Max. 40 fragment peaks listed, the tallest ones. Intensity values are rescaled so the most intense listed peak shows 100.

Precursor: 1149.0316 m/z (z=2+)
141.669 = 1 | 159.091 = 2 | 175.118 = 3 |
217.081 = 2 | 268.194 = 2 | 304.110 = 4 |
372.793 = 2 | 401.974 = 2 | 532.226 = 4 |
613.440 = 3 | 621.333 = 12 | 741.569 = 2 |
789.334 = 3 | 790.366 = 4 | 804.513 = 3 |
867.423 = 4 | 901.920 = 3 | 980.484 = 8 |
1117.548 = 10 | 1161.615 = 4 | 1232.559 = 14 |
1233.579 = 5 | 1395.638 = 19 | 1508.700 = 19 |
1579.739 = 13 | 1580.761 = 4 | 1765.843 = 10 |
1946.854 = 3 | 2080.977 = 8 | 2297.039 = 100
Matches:
- TDSLDWALYDHLMDFLADR 99%
Calculated mass: 2296.0470 Da
Precursor error: +0.7 ppm
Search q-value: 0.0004
From protein: Complement component 1 Q subcomponent-binding protein, mitochondrial (C1QBP, Q07021)
Location: 228-246
Organism: Homo sapiens
Observed mass: 2296.049 Da
Residues the ladder does not order: T1-D2, L4-D5, L12-D14, F15-D18
Fragment annotation:
2297.039,prec
1508.700,y12
1395.638,y11
1232.559,y10
1579.739,y13
621.333,y5
1117.548,y9
1765.843,y14
980.484,y8
2080.977,y17
532.226,b5
304.110,b3
789.334,b7
175.118,y1
159.091,imm. W
217.081,b2

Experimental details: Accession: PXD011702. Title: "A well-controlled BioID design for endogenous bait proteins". Sample species: Homo sapiens. The enzyme used for digestion was trypsin. Measurements were performed with Q Exactive as the instrument. Fragment peaks have been charge-reduced to 1+ wherever their charge could be determined.